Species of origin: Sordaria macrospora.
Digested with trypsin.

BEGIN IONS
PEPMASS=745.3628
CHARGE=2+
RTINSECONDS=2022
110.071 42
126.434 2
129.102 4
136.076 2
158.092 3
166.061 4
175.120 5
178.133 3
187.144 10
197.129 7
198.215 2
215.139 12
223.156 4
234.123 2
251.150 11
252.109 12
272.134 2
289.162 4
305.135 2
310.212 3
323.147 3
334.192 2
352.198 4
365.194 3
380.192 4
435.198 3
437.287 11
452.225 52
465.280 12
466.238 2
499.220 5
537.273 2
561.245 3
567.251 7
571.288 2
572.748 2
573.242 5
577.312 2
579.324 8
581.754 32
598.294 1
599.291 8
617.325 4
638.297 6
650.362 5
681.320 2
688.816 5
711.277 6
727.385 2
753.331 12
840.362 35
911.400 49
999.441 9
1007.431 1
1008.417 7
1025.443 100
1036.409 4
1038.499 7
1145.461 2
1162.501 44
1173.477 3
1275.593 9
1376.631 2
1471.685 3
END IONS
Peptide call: ITIHNASWDYGGR
Reliability: 0.99
Theoretical neutral mass: 1488.7110 Da | Precursor mass error: +0.0 ppm | Explained intensity: 87% | Bonds covered: 11 of 12 | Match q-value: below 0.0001 | Protein match: TauD/TfdA-like domain-containing protein (SMACR_12729, A0A8S8ZL79) | Organism: Sordaria macrospora
Interpreted peaks: 110.071 = imm. H | 136.076 = imm. Y | 158.092 = y1-NH3 | 175.120 = y1 | 187.144 = a2 | 197.129 = b2-H2O | 215.139 = b2 | 223.156 = int. IH-CO | 251.150 = int. IH | 252.109 = int. HN | 272.134 = y3-NH3 | 289.162 = y3 | 310.212 = b3-H2O | 323.147 = int. HNA | 352.198 = int. TIH | 365.194 = int. IHN | 435.198 = y4-NH3 | 437.287 = a4 | 452.225 = y4 | 465.280 = b4 | 466.238 = int. TIHN | 567.251 = y5 | 572.748 = y10-H2O++ | 573.242 = y10-NH3++ | 579.324 = b5 | 581.754 = y10++ | 638.297 = y11++ | 650.362 = b6 | 688.816 = y12++ | 753.331 = y6 | 840.362 = y7 | 911.400 = y8 | 1007.431 = y9-H2O | 1008.417 = y9-NH3 | 1025.443 = y9 | 1038.499 = b9 | 1162.501 = y10 | 1275.593 = y11 | 1376.631 = y12